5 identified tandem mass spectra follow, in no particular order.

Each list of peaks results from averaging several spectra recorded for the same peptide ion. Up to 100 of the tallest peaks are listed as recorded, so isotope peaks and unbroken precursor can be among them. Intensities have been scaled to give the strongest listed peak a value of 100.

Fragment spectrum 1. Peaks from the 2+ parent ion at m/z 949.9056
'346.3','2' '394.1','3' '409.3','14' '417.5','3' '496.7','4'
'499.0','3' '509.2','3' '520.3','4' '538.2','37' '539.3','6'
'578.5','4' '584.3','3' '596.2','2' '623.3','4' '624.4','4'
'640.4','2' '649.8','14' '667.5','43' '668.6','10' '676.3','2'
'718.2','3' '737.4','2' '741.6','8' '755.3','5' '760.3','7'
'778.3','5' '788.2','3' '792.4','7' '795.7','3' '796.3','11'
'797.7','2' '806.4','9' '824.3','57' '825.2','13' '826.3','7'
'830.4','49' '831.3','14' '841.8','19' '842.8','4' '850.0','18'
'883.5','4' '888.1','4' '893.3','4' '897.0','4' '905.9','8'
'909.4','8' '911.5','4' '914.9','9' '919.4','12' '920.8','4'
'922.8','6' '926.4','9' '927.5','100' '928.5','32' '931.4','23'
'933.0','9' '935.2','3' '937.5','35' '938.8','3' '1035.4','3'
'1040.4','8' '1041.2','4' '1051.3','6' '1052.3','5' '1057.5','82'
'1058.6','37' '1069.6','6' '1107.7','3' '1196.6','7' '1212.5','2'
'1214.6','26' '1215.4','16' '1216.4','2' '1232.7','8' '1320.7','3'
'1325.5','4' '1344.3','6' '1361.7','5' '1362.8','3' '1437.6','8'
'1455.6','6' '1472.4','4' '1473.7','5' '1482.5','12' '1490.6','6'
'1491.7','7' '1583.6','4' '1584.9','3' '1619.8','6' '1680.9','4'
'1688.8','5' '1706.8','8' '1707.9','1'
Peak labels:
409.3: y3
538.2: y4
667.5: y5
830.4: y6
1057.5: y8
1069.6: b11
1232.7: b12
1361.7: b13
1490.6: b14
926.4: y7-H2O
1040.4: y8-NH3
1196.6: y10-NH3
850.0: y15-H2O²⁺
824.3: b9-H2O
937.5: b10-H2O
1214.6: b12-H2O
1473.7: b14-NH3
1619.8: b15-H2O
1706.8: b16-H2O
927.5: y7-NH3 or a10
539.3: y4+i
668.6: y5+i
825.2: b9-H2O+i
831.3: y6+i
1058.6: y8+i
1215.4: b12-H2O+i
1362.8: b13+i
1707.9: b16-H2O+i
Sequence: E[Glu->pyro-Glu]ADTDGDGVINYEEFSR [0.90]
Mods: cyclisation to pyroglutamate on E1
Calculated mass: 1897.7966 Da
Protein match: Calmodulin (cam1, P05933)
Residues: 129-145
Stretches of unproven order: E1-V9, I10-N11, F15-R17

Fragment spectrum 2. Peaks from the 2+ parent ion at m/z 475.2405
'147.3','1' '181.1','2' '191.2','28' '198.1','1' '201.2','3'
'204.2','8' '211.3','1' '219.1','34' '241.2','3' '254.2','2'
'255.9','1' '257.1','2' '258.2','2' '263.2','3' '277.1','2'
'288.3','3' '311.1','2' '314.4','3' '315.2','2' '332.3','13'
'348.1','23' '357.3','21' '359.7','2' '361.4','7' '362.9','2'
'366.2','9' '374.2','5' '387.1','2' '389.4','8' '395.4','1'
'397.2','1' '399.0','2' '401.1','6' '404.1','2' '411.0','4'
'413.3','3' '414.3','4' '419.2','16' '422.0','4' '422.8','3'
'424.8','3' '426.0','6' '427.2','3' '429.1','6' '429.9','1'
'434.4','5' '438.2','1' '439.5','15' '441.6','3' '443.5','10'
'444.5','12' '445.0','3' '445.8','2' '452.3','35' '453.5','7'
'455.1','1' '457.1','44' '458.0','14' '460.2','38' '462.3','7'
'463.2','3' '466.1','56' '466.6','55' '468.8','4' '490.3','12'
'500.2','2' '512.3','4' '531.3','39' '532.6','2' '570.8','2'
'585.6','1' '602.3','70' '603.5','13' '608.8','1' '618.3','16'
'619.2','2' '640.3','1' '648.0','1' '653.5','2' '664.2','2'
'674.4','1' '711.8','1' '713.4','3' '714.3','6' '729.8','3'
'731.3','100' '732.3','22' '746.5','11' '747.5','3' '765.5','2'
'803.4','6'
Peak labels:
204.2: y2
332.3: y3
460.2: y4
531.3: y5
602.3: y6
731.3: y7
366.2: y7²⁺
219.1: b2
348.1: b3
419.2: b4
490.3: b5
618.3: b6
746.5: b7
803.4: b8
713.4: y7-H2O
714.3: y7-NH3
357.3: y7-H2O²⁺
201.2: b2-H2O
401.1: b4-H2O
191.2: a2
466.1: p-H2O²⁺
619.2: b6+i
732.3: y7+i
747.5: b7+i
Sequence: AFEAAQQGK [0.99]
Mods: none
Calculated mass: 948.4665 Da
Protein match: Phosphoribosylglycinamide formyltransferase (ade5, Q9UUK7)
Residues: 138-146
Stretches of unproven order: A1-F2

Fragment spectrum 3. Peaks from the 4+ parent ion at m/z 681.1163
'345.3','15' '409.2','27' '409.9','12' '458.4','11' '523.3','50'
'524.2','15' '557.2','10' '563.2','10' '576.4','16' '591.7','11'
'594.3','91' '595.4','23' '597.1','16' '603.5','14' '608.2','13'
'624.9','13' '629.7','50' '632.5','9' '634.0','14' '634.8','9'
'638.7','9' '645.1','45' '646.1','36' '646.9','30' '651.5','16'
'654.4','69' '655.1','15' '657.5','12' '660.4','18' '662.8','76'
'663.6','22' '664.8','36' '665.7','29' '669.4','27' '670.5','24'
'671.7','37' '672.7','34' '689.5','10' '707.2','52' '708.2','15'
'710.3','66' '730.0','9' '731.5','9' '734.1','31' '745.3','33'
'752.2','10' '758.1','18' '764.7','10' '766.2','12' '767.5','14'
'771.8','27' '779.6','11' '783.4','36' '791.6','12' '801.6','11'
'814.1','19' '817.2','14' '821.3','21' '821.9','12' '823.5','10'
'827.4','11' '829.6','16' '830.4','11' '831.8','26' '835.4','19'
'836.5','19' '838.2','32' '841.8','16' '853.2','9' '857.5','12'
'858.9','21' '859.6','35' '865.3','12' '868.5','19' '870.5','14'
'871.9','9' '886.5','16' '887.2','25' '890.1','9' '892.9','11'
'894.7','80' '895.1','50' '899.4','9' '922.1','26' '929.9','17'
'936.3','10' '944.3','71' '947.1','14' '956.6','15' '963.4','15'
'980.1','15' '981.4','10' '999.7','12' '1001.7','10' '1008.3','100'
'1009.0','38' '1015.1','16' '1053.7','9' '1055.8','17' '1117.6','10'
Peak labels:
523.3: y4
594.3: y5
707.2: y6
835.4: y7
838.2: b14²⁺
894.7: b15²⁺
944.3: b16²⁺
1008.3: b17²⁺
524.2: y4+i
595.4: y5+i
708.2: y6+i
Sequence: IENIFFNYALLHQALVQIATQM[Oxidation]K [0.90]
Mods: oxidation on M22
Calculated mass: 2720.4360 Da
Protein match: ERO1-like protein 1 (ero11, O74401)
Residues: 263-285
Stretches of unproven order: I1-A14, T20-K23

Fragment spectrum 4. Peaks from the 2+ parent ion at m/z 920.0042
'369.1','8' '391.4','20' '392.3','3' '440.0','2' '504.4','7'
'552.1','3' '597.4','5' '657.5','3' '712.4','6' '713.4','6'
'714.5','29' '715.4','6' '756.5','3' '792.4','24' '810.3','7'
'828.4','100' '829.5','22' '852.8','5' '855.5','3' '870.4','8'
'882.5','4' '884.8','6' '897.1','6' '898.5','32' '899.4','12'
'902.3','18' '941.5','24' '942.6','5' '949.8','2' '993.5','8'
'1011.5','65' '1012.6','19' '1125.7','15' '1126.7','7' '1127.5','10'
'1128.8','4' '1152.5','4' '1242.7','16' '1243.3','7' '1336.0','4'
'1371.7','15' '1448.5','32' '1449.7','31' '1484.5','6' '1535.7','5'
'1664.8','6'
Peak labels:
391.4: y3
504.4: y4
714.5: y6
828.4: y7
941.5: y8
1127.5: y9
1242.7: y10
1371.7: y11
792.4: y13²⁺
597.4: b6
712.4: b7
898.5: b8
1011.5: b9
1125.7: b10
1336.0: b12
1448.5: b13
1535.7: b14
882.5: y15-H2O²⁺
993.5: b9-H2O
870.4: a8
392.3: y3+i
715.4: y6+i
829.5: y7+i
899.4: b8+i
942.6: y8+i
1012.6: b9+i
1126.7: b10+i
1449.7: b13+i
Sequence: GVVVLEDWINPLLSER [0.99]
Mods: none
Calculated mass: 1837.9938 Da
Protein match: Meiotically up-regulated gene 113 protein (mug113, Q10180)
Residues: 167-182
Stretches of unproven order: G1-V3, V4-L5, P11-L12, E15-R16

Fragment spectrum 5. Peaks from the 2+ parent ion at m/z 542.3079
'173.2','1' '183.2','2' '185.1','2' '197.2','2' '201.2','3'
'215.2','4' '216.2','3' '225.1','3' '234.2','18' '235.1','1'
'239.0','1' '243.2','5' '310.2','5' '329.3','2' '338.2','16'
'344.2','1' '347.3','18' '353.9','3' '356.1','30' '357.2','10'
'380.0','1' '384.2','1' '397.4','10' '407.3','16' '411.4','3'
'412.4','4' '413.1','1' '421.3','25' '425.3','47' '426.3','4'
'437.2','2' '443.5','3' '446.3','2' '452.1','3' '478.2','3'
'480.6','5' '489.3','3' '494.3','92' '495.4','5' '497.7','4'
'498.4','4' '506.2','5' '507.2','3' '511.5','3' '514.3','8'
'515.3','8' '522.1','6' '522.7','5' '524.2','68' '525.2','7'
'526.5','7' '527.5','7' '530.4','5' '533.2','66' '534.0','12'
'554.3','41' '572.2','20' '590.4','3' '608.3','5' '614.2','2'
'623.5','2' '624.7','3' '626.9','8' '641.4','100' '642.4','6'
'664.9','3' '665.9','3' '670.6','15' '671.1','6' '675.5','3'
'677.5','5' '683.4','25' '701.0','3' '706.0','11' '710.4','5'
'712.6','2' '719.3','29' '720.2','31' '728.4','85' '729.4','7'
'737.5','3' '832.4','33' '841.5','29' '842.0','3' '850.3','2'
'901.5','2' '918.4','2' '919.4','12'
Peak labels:
234.2: y2
347.3: y3
494.3: y4
641.4: y5
728.4: y6
841.5: y7
421.3: y7²⁺
243.2: b2
356.1: b3
590.4: b5
737.5: b6
710.4: y6-H2O
225.1: b2-H2O
338.2: b3-H2O
425.3: b4-H2O
719.3: b6-H2O
832.4: b7-H2O
215.2: a2
533.2: p-H2O²⁺
357.2: b3+i
426.3: b4-H2O+i
495.4: y4+i
642.4: y5+i
729.4: y6+i
Sequence: ELLSFFLSK [0.99]
Mods: none
Calculated mass: 1082.6012 Da
Protein match: Replication factor C subunit 5 (rfc5, O94697)
Residues: 297-305
Stretches of unproven order: E1-L2, S8-K9

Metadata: Sample from Schizosaccharomyces pombe. For these spectra the fragmentation method was CID. Fragment m/z values are accurate only to about 0.5.